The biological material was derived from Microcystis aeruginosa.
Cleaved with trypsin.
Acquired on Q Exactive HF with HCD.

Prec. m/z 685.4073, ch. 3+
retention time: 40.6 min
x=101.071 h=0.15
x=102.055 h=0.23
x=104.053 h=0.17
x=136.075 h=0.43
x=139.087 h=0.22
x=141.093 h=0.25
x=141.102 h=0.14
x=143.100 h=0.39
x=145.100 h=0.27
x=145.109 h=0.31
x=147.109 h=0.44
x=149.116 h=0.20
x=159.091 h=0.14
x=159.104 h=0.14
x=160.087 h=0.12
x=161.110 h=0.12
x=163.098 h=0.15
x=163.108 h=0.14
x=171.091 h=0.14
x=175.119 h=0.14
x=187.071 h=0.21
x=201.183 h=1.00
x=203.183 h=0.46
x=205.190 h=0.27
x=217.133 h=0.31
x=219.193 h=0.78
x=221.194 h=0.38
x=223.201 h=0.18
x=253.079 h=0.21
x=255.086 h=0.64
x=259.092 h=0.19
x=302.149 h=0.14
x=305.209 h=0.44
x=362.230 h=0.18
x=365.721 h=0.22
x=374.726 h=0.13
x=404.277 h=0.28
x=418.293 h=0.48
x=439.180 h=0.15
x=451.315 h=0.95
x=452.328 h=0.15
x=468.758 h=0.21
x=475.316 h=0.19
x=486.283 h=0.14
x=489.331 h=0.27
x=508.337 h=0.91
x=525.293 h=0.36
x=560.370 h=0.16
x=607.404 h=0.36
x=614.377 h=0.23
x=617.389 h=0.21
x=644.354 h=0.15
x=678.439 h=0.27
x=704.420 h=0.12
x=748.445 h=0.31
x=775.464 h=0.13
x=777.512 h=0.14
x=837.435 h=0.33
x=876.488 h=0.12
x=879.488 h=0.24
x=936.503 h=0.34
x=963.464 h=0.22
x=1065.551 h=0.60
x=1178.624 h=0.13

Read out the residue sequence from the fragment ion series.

The precursor m/z of 685.4073 at charge 3+ translates to a neutral mass of 2053.200 Da.

y ladder from the C-terminus, baseline water + proton = 19.018:
y1 451.315: +432.297 = K(+304.21)
y2 508.337: +57.022 = G
y3 607.404: +99.067 = V
y4 678.439: +71.035 = A
y5 777.512: +99.073 = V
Intact peptide (MH+) less the final y ion: 1276.70 = residues left unassigned

b ions, from the N-terminus, starting at a proton (1.007):
b1 404.277: +403.270 = V with the terminal +304.21
b2 475.316: +71.039 = A
b? 748.445: +273.129 = a gap, perhaps C(+57.02) + L/I, or S + W
b? 879.488: +131.043 = M
b? 936.503: +57.015 = G
b? 1065.551: +129.048 = E
b? 1178.624: +113.073 = L/I

Between the cleavages of b 1178.624 and y 777.512, by the precursor mass: 99.08 = V

Result: (itraq8)-VA[gap 273.129]MGELVVAVGK(itraq8), incomplete where a mass is shown. Any L could be I.

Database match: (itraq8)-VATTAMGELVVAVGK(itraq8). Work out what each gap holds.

TTA accounts for the 273.129 gap (calc. 273.132).
Calculated mass 2053.207 Da; observed 2053.200 Da.

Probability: 0.99
Annotation: {"451.315": "y1", "508.337": "y2", "1065.551": "b8", "305.209": "intact tag", "607.404": "y3", "936.503": "b7", "748.445": "b5", "404.277": "b1", "678.439": "y4", "879.488": "b6", "102.055": "imm E", "475.316": "b2", "104.053": "imm M", "777.512": "y5", "1178.624": "b9"}